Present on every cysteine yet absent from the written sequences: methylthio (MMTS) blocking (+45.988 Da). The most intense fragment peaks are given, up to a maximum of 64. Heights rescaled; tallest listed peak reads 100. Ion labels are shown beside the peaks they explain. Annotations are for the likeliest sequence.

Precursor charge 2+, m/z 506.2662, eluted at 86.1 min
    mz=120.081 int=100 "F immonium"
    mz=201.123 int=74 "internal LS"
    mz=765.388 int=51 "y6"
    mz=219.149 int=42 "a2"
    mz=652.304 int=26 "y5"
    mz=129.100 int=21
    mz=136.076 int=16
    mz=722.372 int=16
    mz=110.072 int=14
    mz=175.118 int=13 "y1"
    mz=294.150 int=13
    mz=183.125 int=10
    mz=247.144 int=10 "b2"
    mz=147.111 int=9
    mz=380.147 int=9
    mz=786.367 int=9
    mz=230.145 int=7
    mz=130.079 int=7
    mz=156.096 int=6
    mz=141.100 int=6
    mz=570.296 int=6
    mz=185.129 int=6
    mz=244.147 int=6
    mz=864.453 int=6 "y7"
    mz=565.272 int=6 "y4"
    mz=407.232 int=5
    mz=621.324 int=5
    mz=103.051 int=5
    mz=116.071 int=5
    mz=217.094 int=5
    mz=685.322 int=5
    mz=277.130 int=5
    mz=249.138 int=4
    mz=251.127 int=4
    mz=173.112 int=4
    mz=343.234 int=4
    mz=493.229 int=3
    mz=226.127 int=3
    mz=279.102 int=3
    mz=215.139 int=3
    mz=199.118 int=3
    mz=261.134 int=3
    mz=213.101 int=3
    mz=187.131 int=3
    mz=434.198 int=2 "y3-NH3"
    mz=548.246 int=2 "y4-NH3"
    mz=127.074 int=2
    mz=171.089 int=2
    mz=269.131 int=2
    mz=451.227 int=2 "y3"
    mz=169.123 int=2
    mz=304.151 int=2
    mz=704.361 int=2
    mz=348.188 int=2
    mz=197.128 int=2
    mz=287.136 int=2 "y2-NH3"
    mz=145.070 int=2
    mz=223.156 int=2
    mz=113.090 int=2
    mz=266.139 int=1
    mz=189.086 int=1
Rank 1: FVLSNFER, 99%
Mods: none
Calculated mass: 1010.5185 Da
Precursor error: -0.7 ppm
Intensity explained: 57%
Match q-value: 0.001
Protein match: UDP-N-acetylglucosamine 4,6-dehydratase (inverting) (pseB, Q0P8W4)
Observed mass: 1010.518 Da

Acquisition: The sample under study is from Campylobacter jejuni subsp. jejuni 81116. Protein digestion was performed with trypsin. MS used: Q Exactive.